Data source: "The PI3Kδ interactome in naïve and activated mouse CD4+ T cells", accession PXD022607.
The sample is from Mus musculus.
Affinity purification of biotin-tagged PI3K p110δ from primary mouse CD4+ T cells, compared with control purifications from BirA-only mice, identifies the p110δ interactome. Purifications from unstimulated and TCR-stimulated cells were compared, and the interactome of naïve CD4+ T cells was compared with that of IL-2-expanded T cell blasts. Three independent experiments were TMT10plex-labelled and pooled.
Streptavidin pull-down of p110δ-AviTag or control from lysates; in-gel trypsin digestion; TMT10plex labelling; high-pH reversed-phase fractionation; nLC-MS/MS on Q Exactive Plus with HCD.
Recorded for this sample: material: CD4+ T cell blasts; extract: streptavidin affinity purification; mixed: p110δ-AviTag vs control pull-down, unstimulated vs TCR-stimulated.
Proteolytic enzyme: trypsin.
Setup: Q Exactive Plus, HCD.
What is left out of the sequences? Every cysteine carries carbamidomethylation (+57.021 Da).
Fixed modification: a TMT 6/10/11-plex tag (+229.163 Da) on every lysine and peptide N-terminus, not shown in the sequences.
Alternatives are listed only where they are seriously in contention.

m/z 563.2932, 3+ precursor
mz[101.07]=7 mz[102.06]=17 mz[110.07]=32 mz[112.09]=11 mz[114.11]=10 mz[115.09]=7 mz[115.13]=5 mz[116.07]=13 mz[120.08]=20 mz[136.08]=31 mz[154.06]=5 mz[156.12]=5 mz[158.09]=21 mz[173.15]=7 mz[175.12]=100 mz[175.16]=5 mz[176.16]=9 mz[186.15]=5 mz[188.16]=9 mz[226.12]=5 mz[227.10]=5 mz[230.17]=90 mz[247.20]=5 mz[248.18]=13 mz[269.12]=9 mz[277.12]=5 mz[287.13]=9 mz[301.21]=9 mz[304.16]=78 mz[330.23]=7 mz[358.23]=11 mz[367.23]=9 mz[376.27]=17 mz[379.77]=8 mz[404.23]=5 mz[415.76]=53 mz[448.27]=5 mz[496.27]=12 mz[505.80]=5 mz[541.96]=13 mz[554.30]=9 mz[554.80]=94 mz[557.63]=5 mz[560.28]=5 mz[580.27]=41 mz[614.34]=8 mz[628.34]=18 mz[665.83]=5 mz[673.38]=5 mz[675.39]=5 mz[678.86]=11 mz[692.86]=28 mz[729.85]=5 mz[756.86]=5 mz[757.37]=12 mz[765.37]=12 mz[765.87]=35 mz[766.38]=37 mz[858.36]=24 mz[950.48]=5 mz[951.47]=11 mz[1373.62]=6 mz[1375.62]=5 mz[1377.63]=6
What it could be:
#1 QKDYDFEER 99%
PTMs: only the fixed ones | Elemental formula: C69[13C]8H116N16[15N]2O24 | Monoisotopic mass: 1686.8619 Da | Error: -2.4 ppm | Share of listed intensity explained: 61% | Bond coverage: 6 of 8 | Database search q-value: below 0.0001 | From protein: Zinc finger matrin-type protein 2 (Zmat2, Q9CPW7) | Location: 137-145 | Precursor neutral mass: 1686.858 Da
Fragment assignments: 101.07: imm. Q, 102.06: imm. E, 112.09: imm. R-NH3, 120.08: imm. F, 136.08: imm. Y, 158.09: y(1)-NH3, 175.12: y(1), 230.17: cleaved tag, 277.12: internal FE, 287.13: y(2)-NH3, 304.16: y(2), 330.23: a(1), 358.23: b(1), 415.76: b(3)++, 554.80: b(5)++, 580.27: y(4), 628.34: b(6)++, 665.83: y(8)++, 692.86: b(7)++, 858.36: y(6)